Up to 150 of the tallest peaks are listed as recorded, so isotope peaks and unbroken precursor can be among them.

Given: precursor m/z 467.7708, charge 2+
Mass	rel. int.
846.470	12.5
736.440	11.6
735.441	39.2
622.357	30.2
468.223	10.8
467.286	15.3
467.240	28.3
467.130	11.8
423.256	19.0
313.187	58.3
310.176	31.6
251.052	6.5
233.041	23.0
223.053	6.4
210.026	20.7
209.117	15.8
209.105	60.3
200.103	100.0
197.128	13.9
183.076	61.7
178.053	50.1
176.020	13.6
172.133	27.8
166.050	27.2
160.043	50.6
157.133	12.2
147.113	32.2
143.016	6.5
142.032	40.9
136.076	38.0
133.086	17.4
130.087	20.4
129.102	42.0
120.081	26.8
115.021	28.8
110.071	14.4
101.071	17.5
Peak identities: 101.071 imm(Q); 129.102 y1-H2O; 130.087 y1-NH3; 136.076 imm(Y); 147.113 y1; 183.076 b2-NH3; 200.103 b2; 310.176 y2; 313.187 b3; 423.256 y3; 622.357 y5; 735.441 y6; 736.440 y6 13C; 846.470 y7-NH3
Hits:
  AQLAQLYK [almost certain, 98%]
Modified residues: none
Elemental formula: C43H71N11O12
Monoisotopic mass: 933.5284 Da
Mass error: -1.4 ppm
Bond coverage: 5 of 7
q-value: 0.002
Order taken from the database: A1-Q2, A4-Q5

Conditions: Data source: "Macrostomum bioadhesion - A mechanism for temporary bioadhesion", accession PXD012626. Taxon: Macrostomum lignano. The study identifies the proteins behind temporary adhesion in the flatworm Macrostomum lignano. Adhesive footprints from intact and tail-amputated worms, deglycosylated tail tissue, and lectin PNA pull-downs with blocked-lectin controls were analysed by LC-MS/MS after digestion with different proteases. The sample: strain: DV1; material: adhesive footprints. Protease for the digest: trypsin. Fragmentation by HCD; spectra measured on Q Exactive.